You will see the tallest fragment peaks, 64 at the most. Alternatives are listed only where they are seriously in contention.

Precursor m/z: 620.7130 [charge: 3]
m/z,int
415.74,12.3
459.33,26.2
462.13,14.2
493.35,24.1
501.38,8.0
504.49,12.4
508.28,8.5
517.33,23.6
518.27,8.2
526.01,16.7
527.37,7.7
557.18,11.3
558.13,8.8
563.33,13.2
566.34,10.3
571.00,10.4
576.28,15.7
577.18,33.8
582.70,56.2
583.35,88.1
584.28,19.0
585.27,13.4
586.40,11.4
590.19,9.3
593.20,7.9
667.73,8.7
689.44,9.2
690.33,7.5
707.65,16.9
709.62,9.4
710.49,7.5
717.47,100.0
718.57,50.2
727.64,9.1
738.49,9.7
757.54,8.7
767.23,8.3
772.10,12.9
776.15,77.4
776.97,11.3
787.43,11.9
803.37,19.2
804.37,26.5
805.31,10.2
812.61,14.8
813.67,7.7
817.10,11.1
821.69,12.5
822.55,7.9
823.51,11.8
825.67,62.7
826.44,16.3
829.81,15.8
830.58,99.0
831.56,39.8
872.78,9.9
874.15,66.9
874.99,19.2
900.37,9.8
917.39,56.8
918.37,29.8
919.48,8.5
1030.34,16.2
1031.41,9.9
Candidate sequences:
  IPVDTYNNILTVLK[Label:13C(6)15N(2)]LK[Label:13C(6)15N(2)] (prob. 0.99)
PTMs: a heavy SILAC label on K14 and a heavy SILAC label on K16
Theoretical neutral mass: 1859.1103 Da
Share of listed intensity explained: 49%
Organism: Homo sapiens
Precursor neutral mass: 1859.117 Da
Order taken from the database: D4-N7, T11-V12, L13-K16
What each peak is: 459.33 -> b8(2+), 517.33 -> y4, 518.27 -> y4 isotope, 583.35 -> y15(3+), 717.47 -> y6, 776.15 -> y13(2+), 803.37 -> b7, 825.67 -> y14(2+), 830.58 -> y7, 831.56 -> y7 isotope, 874.15 -> y15(2+), 917.39 -> b8, 918.37 -> b8 isotope

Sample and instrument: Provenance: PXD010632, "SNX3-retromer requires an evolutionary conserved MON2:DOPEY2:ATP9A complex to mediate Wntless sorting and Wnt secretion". The sample comes from Homo sapiens. Conditions of this sample: strain: RPE-1; material: cell lysate; extract: GFP nanotrap immunoprecipitation; silac channels: GFP (light), GFP-SNX3 (medium), GFP-SNX12 (heavy). The digesting enzyme was trypsin. Fragment spectra were generated by CID and measured on LTQ Orbitrap Velos. Fragments were measured at unit resolution, so match them within 0.5 m/z.